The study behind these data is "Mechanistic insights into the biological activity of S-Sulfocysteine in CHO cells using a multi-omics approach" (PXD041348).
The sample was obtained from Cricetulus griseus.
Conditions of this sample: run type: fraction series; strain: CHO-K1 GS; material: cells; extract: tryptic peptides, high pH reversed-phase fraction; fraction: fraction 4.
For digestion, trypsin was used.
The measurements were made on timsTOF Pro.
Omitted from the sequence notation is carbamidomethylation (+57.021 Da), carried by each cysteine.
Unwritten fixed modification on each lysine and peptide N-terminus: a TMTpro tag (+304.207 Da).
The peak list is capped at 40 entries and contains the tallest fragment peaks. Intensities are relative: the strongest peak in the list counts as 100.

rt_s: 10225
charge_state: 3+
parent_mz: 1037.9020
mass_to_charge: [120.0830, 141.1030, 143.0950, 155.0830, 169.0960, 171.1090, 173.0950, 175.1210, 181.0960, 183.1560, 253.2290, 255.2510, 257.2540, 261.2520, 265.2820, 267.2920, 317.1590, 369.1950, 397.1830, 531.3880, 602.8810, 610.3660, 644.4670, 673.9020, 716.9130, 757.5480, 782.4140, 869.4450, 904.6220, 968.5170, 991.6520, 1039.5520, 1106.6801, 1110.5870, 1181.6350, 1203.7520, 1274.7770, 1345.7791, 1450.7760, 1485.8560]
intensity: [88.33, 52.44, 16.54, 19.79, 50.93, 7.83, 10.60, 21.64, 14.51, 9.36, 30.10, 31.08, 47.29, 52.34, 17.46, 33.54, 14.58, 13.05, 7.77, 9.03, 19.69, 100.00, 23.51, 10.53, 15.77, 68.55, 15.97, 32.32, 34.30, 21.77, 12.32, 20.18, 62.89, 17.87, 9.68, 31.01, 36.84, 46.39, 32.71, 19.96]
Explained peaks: y6 = 610.3660, Imm-F = 120.0830, b4 = 757.5480, b7 = 1106.6801, int(PA-CO) = 141.1030, int(PA) = 169.0960, b10 = 1345.7791, b9 = 1274.7770, b5 = 904.6220, y16 = 1450.7760, y9 = 869.4450, b8 = 1203.7520, b3 = 644.4670, y10 = 968.5170, y1 = 175.1210, y11 = 1039.5520, b12-H2O = 1485.8560, int(PG) = 155.0830, y12 = 1110.5870, y8 = 782.4140, b6 = 991.6520, y13 = 1181.6350, b2 = 531.3880
Best candidate: LLLLFSDPAASASAPTAAAAVSGDPGPALR (confident)
Modifications: only the fixed ones
Elemental formula: C133[13C]7H228N34[15N]2O43
Monoisotopic mass: 3110.6937 Da
Mass error: -3.0 ppm
Backbone bonds with an ion: 18 of 29
Species: Cricetulus griseus
Order not shown by the fragments: L1-L2, S11-A14, P15-A17, G23-D24, P25-L29